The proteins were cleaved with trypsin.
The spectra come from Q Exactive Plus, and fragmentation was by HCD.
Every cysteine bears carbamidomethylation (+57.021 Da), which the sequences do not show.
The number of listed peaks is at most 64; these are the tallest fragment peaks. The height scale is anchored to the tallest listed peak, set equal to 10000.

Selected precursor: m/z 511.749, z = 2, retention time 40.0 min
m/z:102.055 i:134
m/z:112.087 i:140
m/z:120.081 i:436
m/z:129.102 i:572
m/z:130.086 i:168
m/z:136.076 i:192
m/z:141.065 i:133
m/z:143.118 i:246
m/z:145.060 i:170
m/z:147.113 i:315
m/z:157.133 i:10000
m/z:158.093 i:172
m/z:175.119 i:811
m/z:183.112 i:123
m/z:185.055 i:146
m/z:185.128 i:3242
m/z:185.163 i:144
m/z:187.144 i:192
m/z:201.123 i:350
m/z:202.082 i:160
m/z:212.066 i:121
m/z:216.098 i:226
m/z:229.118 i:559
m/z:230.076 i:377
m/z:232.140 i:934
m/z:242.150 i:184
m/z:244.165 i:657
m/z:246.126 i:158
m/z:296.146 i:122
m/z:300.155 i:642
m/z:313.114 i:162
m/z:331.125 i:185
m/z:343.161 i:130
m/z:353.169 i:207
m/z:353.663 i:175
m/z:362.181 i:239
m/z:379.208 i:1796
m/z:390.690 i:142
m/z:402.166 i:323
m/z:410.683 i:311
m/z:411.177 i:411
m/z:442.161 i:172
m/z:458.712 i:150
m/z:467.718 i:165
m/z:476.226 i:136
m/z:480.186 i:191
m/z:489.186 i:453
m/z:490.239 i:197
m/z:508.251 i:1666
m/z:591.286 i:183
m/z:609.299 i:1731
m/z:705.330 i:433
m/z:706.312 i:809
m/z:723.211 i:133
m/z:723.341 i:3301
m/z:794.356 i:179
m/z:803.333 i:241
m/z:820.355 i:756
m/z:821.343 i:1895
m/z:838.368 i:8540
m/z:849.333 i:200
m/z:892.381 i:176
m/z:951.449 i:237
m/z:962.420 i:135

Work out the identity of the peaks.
[(175.12, "y1"), (232.14, "y2"), (379.21, "y3"), (508.25, "y4"), (609.30, "y5"), (723.34, "y6"), (838.37, "y7"), (951.45, "y8"), (476.23, "y8^2+"), (185.13, "b2"), (300.16, "b3"), (158.09, "y1-NH3"), (490.24, "y4-H2O"), (591.29, "y5-H2O"), (296.15, "y5-H2O^2+"), (705.33, "y6-H2O"), (706.31, "y6-NH3"), (353.17, "y6-H2O^2+"), (353.66, "y6-NH3^2+"), (820.36, "y7-H2O"), (821.34, "y7-NH3"), (410.68, "y7-H2O^2+"), (411.18, "y7-NH3^2+"), (467.72, "y8-NH3^2+"), (157.13, "a2"), (201.12, "internal LD-CO"), (202.08, "internal DN-CO"), (216.10, "internal NT"), (229.12, "internal LD"), (230.08, "internal DN"), (313.11, "internal DNT-H2O"), (331.13, "internal DNT"), (343.16, "internal LDN"), (102.06, "immonium E"), (112.09, "immonium R-NH3"), (120.08, "immonium F")]

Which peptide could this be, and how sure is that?
ALDNTEFGR
Reliability: high

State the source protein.
RRM domain-containing protein (AXG93_4804s1170, A0A176VNY6), residues 57 to 65.